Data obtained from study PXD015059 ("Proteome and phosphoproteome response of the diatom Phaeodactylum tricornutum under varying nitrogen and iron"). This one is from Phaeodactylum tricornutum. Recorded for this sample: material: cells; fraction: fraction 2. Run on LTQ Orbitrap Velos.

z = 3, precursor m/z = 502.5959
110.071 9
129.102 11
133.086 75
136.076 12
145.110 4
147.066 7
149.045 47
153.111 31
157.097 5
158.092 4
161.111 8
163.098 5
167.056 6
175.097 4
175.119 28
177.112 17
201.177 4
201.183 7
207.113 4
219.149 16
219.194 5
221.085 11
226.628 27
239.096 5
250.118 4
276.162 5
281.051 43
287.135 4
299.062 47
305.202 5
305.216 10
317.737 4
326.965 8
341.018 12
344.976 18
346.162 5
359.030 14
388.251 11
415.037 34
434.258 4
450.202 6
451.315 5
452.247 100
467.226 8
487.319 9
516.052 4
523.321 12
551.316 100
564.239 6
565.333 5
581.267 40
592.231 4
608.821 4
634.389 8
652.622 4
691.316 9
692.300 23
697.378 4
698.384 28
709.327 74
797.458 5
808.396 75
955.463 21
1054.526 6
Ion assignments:
175.119  y1
467.226  y3
581.267  y4
709.327  y5
808.396  y6
955.463  y7
1054.526  y8
452.247  b1
551.316  b2
698.384  b3
797.458  b4
158.092  y1-NH3
287.135  y2-NH3
450.202  y3-NH3
564.239  y4-NH3
691.316  y5-H2O
692.300  y5-NH3
346.162  y5-H2O^2
487.319  b2-CH4SO
634.389  b3-CH4SO
523.321  a2
136.076  Imm-Y
305.216  whole tag
Peptide call: [iTRAQ8plex]-M[Oxidation]VFVQNYER 99%
Formula: C60[13C]7H104N17[15N]O19S
Mass error: +0.5 ppm
Intensity explained: 52%
Measured neutral mass: 1504.766 Da